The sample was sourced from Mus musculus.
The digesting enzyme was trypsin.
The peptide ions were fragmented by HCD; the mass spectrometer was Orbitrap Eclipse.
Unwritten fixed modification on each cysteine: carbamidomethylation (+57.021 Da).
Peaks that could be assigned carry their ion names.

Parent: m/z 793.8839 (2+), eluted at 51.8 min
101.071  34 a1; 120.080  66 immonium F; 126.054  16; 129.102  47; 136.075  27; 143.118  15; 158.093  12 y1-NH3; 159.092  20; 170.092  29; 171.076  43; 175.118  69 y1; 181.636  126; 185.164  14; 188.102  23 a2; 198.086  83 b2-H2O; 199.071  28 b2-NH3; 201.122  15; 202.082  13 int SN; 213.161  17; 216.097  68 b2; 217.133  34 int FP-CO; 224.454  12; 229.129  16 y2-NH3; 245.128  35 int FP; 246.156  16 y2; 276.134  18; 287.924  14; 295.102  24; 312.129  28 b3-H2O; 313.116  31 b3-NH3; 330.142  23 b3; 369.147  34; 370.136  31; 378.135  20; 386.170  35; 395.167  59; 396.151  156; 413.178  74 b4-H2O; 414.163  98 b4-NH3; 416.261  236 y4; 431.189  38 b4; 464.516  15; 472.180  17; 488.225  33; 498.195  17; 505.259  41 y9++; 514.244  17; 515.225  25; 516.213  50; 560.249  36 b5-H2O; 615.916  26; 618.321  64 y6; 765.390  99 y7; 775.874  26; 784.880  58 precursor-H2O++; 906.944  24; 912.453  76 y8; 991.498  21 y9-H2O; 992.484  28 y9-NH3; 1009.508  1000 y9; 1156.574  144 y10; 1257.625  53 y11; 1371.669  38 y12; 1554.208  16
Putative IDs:
1. QSNTFPFFSDGLAR, probability 0.99
Elemental formula: C72H103N19O22 | Monoisotopic mass: 1585.7525 Da | Intensity explained: 72% | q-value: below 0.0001 | From protein: TBC1 domain family member 2A (Tbc1d2, B1AVH7) | Location: 290-303 | Organism: Mus musculus | Residues whose order the peaks leave open: Q1-S2, S9-D10, G11-L12